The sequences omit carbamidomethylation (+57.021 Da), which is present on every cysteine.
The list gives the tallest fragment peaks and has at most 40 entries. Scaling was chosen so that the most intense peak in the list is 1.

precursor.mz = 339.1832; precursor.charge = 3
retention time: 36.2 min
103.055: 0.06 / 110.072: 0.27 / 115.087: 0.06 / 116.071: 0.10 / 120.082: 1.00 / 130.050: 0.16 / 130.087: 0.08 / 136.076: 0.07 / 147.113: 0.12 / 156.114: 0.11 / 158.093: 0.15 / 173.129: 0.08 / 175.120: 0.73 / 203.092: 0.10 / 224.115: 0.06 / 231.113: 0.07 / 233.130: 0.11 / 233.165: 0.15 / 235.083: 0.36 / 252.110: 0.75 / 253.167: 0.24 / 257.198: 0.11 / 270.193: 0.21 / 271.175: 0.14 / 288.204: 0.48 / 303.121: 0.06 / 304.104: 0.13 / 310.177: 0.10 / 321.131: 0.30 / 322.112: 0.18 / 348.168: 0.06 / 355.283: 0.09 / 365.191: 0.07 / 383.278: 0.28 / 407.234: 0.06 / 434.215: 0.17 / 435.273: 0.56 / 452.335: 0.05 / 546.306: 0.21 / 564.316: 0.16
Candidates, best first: {"NHSLEFLR": 0.99}
Modified residues: none
Elemental formula: C45H70N14O13
Calculated monoisotopic mass: 1014.5247 Da
Mass error: +3.0 ppm
Intensity explained: 67%
Peak assignments:
y_1: 175.120
y_2: 288.204
y_3: 435.273
y_4: 564.316
b_2: 252.110
y_1-NH3: 158.093
y_2-H2O: 270.193
y_2-NH3: 271.175
y_4-H2O: 546.306
b_2-NH3: 235.083
b_3-H2O: 321.131
b_4-H2O: 434.215
a_2: 224.115
Imm-H: 110.072
Imm-F: 120.082

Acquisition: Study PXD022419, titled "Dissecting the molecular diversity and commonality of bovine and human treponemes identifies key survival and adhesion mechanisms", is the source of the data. Cell pellets lysed in SDS/DTT with heating and sonication, FASP digestion with trypsin, desalted; nanoLC on a 50 cm C18 column with a 90 min gradient; Q Exactive data-dependent top-10 HCD. Experimental condition: material: cell pellet. Digestion protease: trypsin. Instrument: Q Exactive.